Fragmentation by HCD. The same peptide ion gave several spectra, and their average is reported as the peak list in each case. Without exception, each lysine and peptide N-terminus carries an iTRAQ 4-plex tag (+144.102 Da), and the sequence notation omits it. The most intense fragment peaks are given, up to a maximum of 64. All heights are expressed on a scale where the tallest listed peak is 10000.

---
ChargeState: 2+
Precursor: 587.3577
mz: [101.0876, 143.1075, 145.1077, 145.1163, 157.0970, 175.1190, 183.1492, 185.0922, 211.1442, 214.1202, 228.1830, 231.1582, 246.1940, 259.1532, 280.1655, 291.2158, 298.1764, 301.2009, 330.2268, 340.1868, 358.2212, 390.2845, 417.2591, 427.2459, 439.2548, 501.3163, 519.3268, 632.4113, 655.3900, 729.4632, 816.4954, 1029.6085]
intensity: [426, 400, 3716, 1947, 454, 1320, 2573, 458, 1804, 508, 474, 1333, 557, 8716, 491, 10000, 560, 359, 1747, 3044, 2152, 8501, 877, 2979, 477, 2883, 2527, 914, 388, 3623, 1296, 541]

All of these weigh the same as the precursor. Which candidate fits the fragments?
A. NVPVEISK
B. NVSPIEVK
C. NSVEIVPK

Choose B, NVSPIEVK. Number of matched b and y ions: 4 for A, 9 for B and 3 for C.

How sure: 99%
Peak annotations: tag ion 145.1077 | int SP-CO 157.0970 | int PI-CO 183.1492 | int SP 185.0922 | int PI 211.1442 | a1 231.1582 | b1 259.1532 | int SPI-H2O 280.1655 | y1 291.2158 | int SPI 298.1764 | a2 330.2268 | int PIE 340.1868 | b2 358.2212 | y2 390.2845 | a3 417.2591 | b3-H2O 427.2459 | int PIEV 439.2548 | y3-H2O 501.3163 | y3 519.3268 | y4 632.4113 | b5 655.3900 | y5 729.4632 | y6 816.4954